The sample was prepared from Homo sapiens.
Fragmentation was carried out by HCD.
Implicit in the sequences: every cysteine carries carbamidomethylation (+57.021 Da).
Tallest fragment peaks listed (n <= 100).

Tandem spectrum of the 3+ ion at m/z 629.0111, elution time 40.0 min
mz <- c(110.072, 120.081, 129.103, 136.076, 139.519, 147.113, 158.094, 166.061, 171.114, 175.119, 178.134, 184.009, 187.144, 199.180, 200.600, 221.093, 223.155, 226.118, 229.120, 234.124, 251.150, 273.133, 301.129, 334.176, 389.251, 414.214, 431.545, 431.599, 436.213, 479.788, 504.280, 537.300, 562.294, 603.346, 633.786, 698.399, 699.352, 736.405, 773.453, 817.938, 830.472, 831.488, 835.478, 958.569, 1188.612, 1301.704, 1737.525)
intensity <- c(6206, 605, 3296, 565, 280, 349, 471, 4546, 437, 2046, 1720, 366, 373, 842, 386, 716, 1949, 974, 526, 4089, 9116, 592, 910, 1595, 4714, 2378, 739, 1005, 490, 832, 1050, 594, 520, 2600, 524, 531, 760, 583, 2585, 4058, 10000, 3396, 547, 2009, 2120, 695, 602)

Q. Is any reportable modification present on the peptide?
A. No, nothing to report.

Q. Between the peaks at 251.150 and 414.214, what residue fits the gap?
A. The gap comes to 163.064. The residue that fits is tyrosine (Y), residue mass 163.063.

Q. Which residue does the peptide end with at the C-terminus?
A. Residue: arginine (R).

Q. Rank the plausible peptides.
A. IHYGILDDKGGLVDITR 0.99

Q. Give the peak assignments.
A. 110.072 -> immonium H, 136.076 -> immonium Y, 158.094 -> y1-NH3+, 171.114 -> int GI, 175.119 -> y1+, 221.093 -> int YG, 223.155 -> a2+, 229.120 -> int LD, 251.150 -> b2+, 273.133 -> int HY-CO, 301.129 -> int HY, 334.176 -> int YGI, 389.251 -> y3+, 414.214 -> b3+, 479.788 -> y9++, 504.280 -> y4+, 537.300 -> y10++, 603.346 -> y5+, 736.405 -> y14++, 773.453 -> y7+, 817.938 -> y15++, 830.472 -> y8+, 958.569 -> y9+, 1188.612 -> y11+, 1301.704 -> y12+

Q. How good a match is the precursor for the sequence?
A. Calc. m/z 629.0108, error +0.5 ppm.

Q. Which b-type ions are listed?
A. b2 and b3.

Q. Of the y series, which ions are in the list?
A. y1, y3, y4, y5, y7, y8, y9, y10, y11, y12, y14 and y15.

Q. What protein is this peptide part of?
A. Cysteine-rich secretory protein LCCL domain-containing 2 (CRISPLD2, Q9H0B8), residues 336 to 352.